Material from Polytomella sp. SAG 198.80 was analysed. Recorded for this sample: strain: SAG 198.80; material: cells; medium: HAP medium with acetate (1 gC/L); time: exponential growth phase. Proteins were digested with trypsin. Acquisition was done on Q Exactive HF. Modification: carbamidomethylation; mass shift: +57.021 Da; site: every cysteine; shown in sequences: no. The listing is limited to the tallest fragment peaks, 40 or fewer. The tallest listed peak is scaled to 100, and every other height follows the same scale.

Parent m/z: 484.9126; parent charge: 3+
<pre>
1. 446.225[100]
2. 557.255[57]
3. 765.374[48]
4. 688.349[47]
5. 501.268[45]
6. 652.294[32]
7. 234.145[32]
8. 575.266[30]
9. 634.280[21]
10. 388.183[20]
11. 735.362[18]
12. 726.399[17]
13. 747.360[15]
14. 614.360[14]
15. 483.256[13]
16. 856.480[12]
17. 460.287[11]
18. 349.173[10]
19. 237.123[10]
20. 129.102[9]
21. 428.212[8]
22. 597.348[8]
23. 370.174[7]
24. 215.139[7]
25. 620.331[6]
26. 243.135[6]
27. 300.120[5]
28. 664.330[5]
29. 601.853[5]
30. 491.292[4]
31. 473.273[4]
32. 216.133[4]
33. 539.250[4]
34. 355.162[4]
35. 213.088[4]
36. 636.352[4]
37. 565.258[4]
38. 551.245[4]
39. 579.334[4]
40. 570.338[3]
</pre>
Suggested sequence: TYKN(deam)GSIIEPDSK - 0.90
Chemical formula: C63H101N15O24 | Share of listed intensity explained: 71% | Cleavages seen: 7 of 12 | Protein match: Citrate synthase (PPAR00522_LOCUS15355, A0A6U0X887) | Residues: 222-234 | Precursor neutral mass: 1451.716 Da | Residues the ladder does not order: T1-G5, S12-K13
Matched peaks:
<pre>
1. 446.225[100] y4
2. 557.255[57] y5-H2O
3. 765.374[48] b7
4. 688.349[47] y6
5. 501.268[45] unknown
6. 652.294[32] b6
7. 234.145[32] y2
8. 575.266[30] y5
9. 634.280[21] b6-H2O
10. 388.183[20] internal KN(deam)GS
11. 735.362[18] unknown
12. 726.399[17] unknown
13. 747.360[15] b7-H2O
14. 614.360[14] unknown
15. 483.256[13] unknown
16. 856.480[12] unknown
17. 460.287[11] unknown
18. 349.173[10] y3
19. 237.123[10] a2
20. 129.102[9] y1-H2O
21. 428.212[8] y4-H2O
22. 597.348[8] unknown
23. 370.174[7] unknown
24. 215.139[7] internal IE-CO
25. 620.331[6] unknown
26. 243.135[6] internal IE
27. 300.120[5] internal PDS
28. 664.330[5] unknown
29. 601.853[5] unknown
30. 491.292[4] unknown
31. 473.273[4] unknown
32. 216.133[4] y2-H2O
33. 539.250[4] unknown
34. 355.162[4] unknown
35. 213.088[4] internal PD
36. 636.352[4] unknown
37. 565.258[4] b5
38. 551.245[4] unknown
39. 579.334[4] unknown
40. 570.338[3] unknown
</pre>